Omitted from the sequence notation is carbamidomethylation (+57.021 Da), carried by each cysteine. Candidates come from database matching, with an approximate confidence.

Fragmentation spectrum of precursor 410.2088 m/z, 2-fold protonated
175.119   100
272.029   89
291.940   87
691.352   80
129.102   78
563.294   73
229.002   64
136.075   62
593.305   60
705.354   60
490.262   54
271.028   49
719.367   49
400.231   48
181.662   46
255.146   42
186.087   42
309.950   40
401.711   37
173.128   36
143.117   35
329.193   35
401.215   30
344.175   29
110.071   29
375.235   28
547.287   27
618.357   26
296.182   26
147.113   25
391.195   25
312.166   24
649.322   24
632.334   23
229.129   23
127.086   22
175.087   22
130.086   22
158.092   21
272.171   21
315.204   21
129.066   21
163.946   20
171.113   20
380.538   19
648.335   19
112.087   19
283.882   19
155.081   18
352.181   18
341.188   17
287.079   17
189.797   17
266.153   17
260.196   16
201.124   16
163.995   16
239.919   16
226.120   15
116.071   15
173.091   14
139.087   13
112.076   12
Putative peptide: GAGAYAGPR, probability 99%
Chemical formula: C35H54N12O11
Calculated mass: 818.4035 Da
Bond coverage: 7 of 8
Precursor neutral mass: 818.403 Da
Residues whose order the peaks leave open: G1-A2
Fragment assignments:
175.119   100 = y1
272.029   89 = ?
291.940   87 = ?
691.352   80 = y7
129.102   78 = ?
563.294   73 = y5
229.002   64 = ?
136.075   62 = Imm-Y
593.305   60 = ?
705.354   60 = ?
490.262   54 = ?
271.028   49 = ?
719.367   49 = ?
400.231   48 = y4
181.662   46 = ?
255.146   42 = y2-NH3
186.087   42 = b3
309.950   40 = ?
401.711   37 = ?
173.128   36 = ?
143.117   35 = ?
329.193   35 = y3
401.215   30 = ?
344.175   29 = ?
110.071   29 = ?
375.235   28 = ?
547.287   27 = ?
618.357   26 = ?
296.182   26 = ?
147.113   25 = ?
391.195   25 = ?
312.166   24 = y3-NH3
649.322   24 = ?
632.334   23 = ?
229.129   23 = ?
127.086   22 = ?
175.087   22 = ?
130.086   22 = ?
158.092   21 = a3
272.171   21 = y2
315.204   21 = ?
129.066   21 = b2
163.946   20 = ?
171.113   20 = ?
380.538   19 = ?
648.335   19 = ?
112.087   19 = Imm-R-NH3
283.882   19 = ?
155.081   18 = ?
352.181   18 = ?
341.188   17 = ?
287.079   17 = ?
189.797   17 = ?
266.153   17 = ?
260.196   16 = ?
201.124   16 = ?
163.995   16 = ?
239.919   16 = ?
226.120   15 = AGP internal
116.071   15 = ?
173.091   14 = ?
139.087   13 = ?
112.076   12 = ?
Apparently also in the isolation window: IGTGVSER (2+, m/z 409.72): b2 171.113, y3 391.195, y4 490.262, y5 547.287, y6 648.335, y7 705.354

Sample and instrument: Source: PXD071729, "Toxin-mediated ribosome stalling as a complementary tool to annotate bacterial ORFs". The sample was obtained from Mycobacterium tuberculosis H37Rv. Proteins were subjected to digestion with trypsin. The mass spectrometer was Orbitrap Eclipse.